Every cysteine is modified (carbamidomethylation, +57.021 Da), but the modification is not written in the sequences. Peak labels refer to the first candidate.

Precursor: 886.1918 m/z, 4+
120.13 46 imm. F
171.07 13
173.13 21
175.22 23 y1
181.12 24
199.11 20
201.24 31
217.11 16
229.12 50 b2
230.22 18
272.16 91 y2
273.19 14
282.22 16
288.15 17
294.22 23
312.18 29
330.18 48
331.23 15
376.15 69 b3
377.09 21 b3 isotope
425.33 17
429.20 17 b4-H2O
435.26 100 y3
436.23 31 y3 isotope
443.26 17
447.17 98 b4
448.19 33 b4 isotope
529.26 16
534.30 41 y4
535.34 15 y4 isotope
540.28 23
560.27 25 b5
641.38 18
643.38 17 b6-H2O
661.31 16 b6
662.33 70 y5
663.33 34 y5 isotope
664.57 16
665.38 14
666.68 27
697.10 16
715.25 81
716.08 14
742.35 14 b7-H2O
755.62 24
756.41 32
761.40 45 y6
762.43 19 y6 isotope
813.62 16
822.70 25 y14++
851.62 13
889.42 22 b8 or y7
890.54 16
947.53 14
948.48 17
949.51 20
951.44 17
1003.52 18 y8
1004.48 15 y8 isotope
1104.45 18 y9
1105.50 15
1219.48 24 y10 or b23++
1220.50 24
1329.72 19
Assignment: (ac)-ADFAITVEHSPSNVTDATPTLLDTNQVQVYPR - 85%; else none of these - 15%
PTMs: acetylation on the N-terminus | Formula: C155H241N41O54 | Theoretical neutral mass: 3540.7373 Da | Share of listed intensity explained: 56% | Bond coverage: 14 of 31 | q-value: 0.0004 | Protein: Uncharacterized protein (SPN3US_0022, G5DEB5) | Position in protein: 232-263 | Taxon: Salmonella phage | Measured neutral mass: 3540.738 Da | Residues the ladder does not order: A1-D2, V7-T18, P19-D23, N25-Q26

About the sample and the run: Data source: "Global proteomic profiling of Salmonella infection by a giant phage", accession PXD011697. Sample organism: Salmonella phage SPN3US. Recorded for this sample: material: cells; medium: M9CA medium with glucose. Protein cleavage by trypsin. Note that the instrument was Orbitrap Fusion Lumos. The fragment scans are low resolution (about ±0.5 m/z).